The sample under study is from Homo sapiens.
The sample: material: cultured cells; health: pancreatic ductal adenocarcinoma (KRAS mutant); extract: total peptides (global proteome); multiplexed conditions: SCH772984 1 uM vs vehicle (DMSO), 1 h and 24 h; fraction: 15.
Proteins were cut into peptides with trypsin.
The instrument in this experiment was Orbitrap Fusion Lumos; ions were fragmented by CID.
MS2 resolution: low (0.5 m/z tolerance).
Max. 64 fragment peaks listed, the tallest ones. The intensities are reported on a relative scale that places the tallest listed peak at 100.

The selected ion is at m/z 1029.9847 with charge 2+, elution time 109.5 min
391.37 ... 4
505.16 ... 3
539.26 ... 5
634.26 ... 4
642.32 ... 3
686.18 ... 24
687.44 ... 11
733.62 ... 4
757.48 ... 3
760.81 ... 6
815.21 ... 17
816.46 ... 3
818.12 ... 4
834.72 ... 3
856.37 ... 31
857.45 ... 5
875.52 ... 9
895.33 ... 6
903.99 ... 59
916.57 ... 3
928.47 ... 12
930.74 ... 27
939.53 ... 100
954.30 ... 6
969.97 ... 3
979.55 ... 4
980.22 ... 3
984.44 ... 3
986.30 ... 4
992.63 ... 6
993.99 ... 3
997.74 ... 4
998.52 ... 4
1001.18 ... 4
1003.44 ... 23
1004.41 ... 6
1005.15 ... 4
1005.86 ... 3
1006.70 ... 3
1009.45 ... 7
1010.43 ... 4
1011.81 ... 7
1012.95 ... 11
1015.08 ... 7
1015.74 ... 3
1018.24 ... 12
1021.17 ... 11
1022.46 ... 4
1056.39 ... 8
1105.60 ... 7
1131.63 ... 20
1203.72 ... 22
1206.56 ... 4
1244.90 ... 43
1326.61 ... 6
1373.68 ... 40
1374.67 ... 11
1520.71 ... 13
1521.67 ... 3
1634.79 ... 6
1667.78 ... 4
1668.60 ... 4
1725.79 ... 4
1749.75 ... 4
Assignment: [TMTpro]-SSYDVFQLEFNDGAY
Confidence: almost certain, 99%
Formula: C88[13C]7H132N18[15N]2O31
Mass error: +0.3 ppm
Explained intensity: 36%
Backbone bonds with an ion: 10 of 14
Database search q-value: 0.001
Organism: Homo sapiens
Residues the ladder does not order: S2-Y3, D4-V5, G13-Y15
Ions assigned:
ion	m/z
b9	1373.68
b5	856.37
y6	686.18
b6	1003.44
b7	1131.63
y7	815.21
b10	1520.71
y8	928.47
b9 isotope	1374.67
precursor-H2O(2+)	1021.17
y9	1056.39
b11	1634.79
b6 isotope	1004.41
y5	539.26
b5 isotope	857.45
y14 isotope	1668.60
b12	1749.75
y14	1667.78
b10 isotope	1521.67
b3	642.32